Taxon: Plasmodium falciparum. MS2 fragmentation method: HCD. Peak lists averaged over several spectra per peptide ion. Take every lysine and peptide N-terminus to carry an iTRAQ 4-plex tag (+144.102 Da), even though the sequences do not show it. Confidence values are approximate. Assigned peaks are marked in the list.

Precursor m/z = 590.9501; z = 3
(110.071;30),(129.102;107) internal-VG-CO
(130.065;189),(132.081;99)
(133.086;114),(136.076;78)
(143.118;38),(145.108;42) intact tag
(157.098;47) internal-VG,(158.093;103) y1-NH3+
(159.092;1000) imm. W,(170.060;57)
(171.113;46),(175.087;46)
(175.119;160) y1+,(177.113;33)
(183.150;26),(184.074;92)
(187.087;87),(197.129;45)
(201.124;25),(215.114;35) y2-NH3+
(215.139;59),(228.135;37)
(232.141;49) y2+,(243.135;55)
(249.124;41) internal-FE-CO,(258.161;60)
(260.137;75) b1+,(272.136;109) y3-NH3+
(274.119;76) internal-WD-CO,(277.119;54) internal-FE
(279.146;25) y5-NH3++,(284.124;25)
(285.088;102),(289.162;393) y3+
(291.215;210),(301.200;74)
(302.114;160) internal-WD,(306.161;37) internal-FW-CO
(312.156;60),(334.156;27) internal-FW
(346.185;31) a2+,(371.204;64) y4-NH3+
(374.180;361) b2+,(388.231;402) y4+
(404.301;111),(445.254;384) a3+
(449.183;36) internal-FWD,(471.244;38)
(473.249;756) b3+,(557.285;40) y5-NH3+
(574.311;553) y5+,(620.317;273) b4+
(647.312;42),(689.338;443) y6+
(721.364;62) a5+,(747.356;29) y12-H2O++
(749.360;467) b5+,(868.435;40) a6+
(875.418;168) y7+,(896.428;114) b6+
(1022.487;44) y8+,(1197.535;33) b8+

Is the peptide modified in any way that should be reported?
No reportable modification.

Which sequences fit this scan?
DNVFEFWDWVGGR
Probability correct: 0.99

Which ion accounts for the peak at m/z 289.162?
The peak at m/z 289.162 is y3+: the last 3 residues (GGR), charge 1+.